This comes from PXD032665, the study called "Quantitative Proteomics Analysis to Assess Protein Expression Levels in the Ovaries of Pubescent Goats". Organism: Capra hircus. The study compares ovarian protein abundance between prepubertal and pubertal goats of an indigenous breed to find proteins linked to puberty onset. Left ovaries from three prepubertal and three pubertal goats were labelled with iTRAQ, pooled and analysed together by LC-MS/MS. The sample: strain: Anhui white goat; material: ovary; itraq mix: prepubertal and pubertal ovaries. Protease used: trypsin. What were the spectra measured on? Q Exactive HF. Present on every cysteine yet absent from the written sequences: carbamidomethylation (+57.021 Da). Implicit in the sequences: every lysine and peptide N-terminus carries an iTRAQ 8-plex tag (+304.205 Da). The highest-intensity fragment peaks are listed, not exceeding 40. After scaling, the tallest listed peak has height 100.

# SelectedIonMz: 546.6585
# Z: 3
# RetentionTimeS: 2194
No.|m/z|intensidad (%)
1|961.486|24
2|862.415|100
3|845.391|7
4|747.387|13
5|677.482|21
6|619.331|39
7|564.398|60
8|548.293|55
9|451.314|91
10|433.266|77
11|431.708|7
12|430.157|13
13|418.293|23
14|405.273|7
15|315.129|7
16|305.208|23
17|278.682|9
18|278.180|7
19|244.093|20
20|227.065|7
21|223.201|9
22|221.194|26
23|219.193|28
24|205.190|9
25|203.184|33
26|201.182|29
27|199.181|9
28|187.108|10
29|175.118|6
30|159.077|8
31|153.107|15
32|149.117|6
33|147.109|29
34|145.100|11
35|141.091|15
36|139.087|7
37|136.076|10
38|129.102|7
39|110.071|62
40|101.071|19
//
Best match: QN[+0.9840]AQDVLLK
Est. probability: 0.99
Modifications: deamidation on N2 | Molecular formula: C58[13C]14H124N18[15N]2O22 | Calculated monoisotopic mass: 1636.9609 Da | Precursor mass error: -4.4 ppm | Matched intensity: 58% | Bonds covered: 8 of 8 | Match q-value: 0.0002 | Neutral mass: 1636.954 Da | Stretches of unproven order: none
Ions assigned:
* 862.415 = b5
* 451.314 = y1
* 433.266 = b1
* 564.398 = y2
* 548.293 = b2
* 619.331 = b3
* 961.486 = b6
* 305.208 = whole tag
* 677.482 = y3
* 244.093 = int. QD
* 101.071 = imm. Q
* 747.387 = b4
* 405.273 = a1
* 845.391 = b5-17
* 315.129 = int. N[+0.9840]AQ